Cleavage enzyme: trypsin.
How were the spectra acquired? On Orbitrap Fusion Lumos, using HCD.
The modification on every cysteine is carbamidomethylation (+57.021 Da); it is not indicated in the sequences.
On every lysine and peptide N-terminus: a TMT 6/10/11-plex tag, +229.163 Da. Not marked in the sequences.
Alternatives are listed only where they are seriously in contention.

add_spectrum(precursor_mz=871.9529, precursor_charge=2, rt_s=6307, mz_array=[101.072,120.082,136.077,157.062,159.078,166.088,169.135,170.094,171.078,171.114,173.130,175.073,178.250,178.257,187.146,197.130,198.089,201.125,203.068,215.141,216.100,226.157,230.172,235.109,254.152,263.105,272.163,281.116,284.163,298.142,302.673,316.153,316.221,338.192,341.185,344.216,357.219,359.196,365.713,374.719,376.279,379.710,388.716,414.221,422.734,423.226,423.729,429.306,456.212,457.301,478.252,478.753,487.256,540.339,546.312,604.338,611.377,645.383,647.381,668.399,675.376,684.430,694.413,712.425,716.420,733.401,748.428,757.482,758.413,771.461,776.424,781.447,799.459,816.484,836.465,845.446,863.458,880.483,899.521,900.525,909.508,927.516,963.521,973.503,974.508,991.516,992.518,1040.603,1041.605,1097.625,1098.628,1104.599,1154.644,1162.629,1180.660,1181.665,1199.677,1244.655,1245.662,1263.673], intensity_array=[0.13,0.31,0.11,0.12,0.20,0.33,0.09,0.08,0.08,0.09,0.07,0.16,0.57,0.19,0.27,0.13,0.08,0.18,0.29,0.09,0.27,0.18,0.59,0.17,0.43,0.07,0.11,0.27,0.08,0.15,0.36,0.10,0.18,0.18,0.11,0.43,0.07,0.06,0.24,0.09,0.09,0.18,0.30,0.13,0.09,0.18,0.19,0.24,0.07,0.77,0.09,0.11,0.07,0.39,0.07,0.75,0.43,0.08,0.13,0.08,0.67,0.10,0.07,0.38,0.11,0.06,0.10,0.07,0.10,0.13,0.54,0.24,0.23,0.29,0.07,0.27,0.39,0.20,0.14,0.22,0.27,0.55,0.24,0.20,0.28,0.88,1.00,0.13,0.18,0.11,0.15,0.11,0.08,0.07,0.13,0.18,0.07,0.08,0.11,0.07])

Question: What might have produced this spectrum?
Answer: NLM[Oxidation]ATSQIGTLSDF
Estimated confidence: 99%
Competing matches: -

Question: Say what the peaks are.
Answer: 101.072 (imm Q), 120.082 (imm F), 166.088 (y1), 230.172 (cleaved tag), 254.152 (internal IGT-H2O), 263.105 (y2-H2O), 272.163 (internal IGT), 281.116 (y2), 298.142 (internal LSD-H2O), 316.153 (internal LSD), 316.221 (a1), 344.216 (b1), 359.196 (internal GTLS), 429.306 (a2), 457.301 (b2), 540.339 (b3-CH4SO), 604.338 (b3), 611.377 (b4-CH4SO), 647.381 (a4), 675.376 (b4), 712.425 (b5-CH4SO), 748.428 (a5), 758.413 (b5-H2O), 776.424 (b5), 799.459 (b6-CH4SO), 845.446 (b6-H2O), 863.458 (b6), 927.516 (b7-CH4SO), 963.521 (a7), 973.503 (b7-H2O), 991.516 (b7), 992.518 (b7 13C), 1040.603 (b8-CH4SO), 1097.625 (b9-CH4SO), 1104.599 (b8), 1244.655 (b10-H2O), 1245.662 (b10-H2O 13C)

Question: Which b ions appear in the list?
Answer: b1, b2, b3, b4, b5, b6, b7 and b8.

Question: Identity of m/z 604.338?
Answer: m/z 604.338 is assigned as b3, that is, the first 3 residues (NLM), charge 1+.

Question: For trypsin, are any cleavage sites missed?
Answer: None were missed.